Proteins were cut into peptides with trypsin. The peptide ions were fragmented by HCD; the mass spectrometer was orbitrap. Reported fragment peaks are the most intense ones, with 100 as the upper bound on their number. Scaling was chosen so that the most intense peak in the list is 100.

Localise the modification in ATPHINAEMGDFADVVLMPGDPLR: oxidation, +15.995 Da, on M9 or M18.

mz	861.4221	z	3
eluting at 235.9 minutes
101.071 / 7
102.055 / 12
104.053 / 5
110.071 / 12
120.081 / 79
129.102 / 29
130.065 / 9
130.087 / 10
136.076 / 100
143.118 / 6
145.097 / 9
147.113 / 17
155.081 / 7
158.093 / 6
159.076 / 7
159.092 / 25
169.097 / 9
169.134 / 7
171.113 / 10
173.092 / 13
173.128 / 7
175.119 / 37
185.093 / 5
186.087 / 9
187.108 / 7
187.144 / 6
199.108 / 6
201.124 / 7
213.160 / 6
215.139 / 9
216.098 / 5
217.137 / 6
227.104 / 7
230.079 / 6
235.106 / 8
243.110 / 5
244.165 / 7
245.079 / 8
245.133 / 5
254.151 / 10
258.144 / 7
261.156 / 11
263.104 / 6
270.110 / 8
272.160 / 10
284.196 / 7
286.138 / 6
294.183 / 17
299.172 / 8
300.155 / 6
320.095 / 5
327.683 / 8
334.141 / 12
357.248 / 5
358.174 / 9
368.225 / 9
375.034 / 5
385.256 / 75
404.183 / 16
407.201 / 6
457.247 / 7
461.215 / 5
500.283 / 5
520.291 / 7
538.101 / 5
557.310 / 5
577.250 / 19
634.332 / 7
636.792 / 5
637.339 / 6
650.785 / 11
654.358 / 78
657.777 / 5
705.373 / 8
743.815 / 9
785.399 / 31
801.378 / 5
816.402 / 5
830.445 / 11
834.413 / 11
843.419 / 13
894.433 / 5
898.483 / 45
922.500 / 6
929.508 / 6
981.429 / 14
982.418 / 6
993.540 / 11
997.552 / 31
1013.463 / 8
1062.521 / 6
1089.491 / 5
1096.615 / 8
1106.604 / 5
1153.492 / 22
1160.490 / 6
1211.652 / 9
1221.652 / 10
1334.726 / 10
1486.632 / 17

With the modification on M9 there is a fit to y7 at 785.399, y8 at 898.483 and y9 at 997.552; with it on M18 there is not. Assigned site M9: ATPHINAEM[+15.9949]GDFADVVLMPGDPLR.

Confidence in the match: confident, 99%
What each peak is:
y1	175.119
y3	385.256
y4	500.283
y5	557.310
y6	654.358
y6^2	327.683
y7	785.399
y8	898.483
y9	997.552
y10	1096.615
y11	1211.652
b2	173.092
b4	407.201
b5	520.291
b6	634.332
b7	705.373
b8	834.413
b11	1153.492
b11^2	577.250
b12^2	650.785
b14	1486.632
b14^2	743.815
b19^2	1013.463
y1-17	158.093
y3-17	368.225
y6-17	637.339
b2-18	155.081
b8-18	816.402
b11-64	1089.491
a2	145.097
int. TP-28	171.113
int. NA	186.087
int. TP	199.108
int. VL	213.160
int. LM-28	217.137
int. LM	245.133
int. DF	263.104
int. PGD	270.110
int. ADV	286.138
int. INA	299.172
int. DFA	334.141
imm E	102.055
imm M	104.053
imm H	110.071
imm F	120.081